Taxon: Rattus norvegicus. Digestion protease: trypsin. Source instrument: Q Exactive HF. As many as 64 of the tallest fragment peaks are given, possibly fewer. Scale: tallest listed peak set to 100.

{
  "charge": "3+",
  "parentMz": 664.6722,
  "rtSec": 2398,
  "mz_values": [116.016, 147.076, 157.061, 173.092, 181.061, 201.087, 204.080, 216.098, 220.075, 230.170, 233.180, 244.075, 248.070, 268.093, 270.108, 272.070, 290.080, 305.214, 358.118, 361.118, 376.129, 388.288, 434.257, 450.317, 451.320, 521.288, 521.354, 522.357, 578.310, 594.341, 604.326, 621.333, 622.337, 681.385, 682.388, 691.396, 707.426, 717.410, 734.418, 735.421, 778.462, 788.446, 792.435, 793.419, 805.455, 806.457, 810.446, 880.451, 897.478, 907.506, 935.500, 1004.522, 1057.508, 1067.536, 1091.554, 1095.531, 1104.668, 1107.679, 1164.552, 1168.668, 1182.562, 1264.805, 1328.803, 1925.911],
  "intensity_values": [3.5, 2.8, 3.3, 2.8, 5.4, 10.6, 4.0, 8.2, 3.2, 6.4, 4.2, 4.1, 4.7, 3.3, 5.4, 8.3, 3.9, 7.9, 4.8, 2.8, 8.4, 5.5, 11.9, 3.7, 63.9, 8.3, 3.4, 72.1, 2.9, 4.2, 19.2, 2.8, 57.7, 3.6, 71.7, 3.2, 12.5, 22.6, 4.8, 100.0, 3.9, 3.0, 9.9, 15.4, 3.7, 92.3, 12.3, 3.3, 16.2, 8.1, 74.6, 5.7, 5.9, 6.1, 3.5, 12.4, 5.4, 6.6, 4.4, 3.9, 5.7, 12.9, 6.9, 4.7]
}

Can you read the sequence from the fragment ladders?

The precursor sits at m/z 664.6722 with charge 3+, so the neutral mass is 1990.995 Da.

y series, read from the C-terminus, starting from water plus a proton (19.018):
y1 451.320: +432.302 = K(+304.21)
y2 522.357: +71.037 = A
y3 682.388: +160.031 = C(+57.02)
y4 810.446: +128.058 = Q
y5 897.478: +87.032 = S
y6 1057.508: +160.030 = C(+57.02)
The last y ion falls 934.49 short of MH+, which corresponds to a gap (residues unknown)

b fragments, read from the N-terminus, starting with one proton (1.007):
b1 434.257: +433.250 = E with the terminal +304.21
b2 521.288: +87.031 = S
b3 622.337: +101.049 = T
b4 735.421: +113.084 = L/I
b5 806.457: +71.036 = A
b6 935.500: +129.043 = E
b7 1095.531: +160.031 = C(+57.02)
b8 1182.562: +87.031 = S

The match is the peptide (+304.21)-ESTLAEC(+57.02)SQC(+57.02)AK(+304.21). Its calculated mass is 1990.995 Da. The masses do not tell L from I, so that choice is not read from the ladders.

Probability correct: 0.99
Fragment annotation:
451.320 → y1
522.357 → y2
682.388 → y3
810.446 → y4
897.478 → y5
1057.508 → y6
434.257 → b1
521.288 → b2
622.337 → b3
735.421 → b4
806.457 → b5
935.500 → b6
1095.531 → b7
1182.562 → b8
792.435 → y4-18
793.419 → y4-17
880.451 → y5-17
604.326 → b3-18
717.410 → b4-18
788.446 → b5-18
1164.552 → b8-18
594.341 → a3
707.426 → a4
778.462 → a5
907.506 → a6
1067.536 → a7
173.092 → internal AE-28
201.087 → internal AE
216.098 → internal SQ
220.075 → internal C(+57.02)S-28
248.070 → internal C(+57.02)S
272.070 → internal EC(+57.02)-18
290.080 → internal EC(+57.02)
358.118 → internal C(+57.02)SQ-18
361.118 → internal AEC(+57.02)
376.129 → internal C(+57.02)SQ
305.214 → intact tag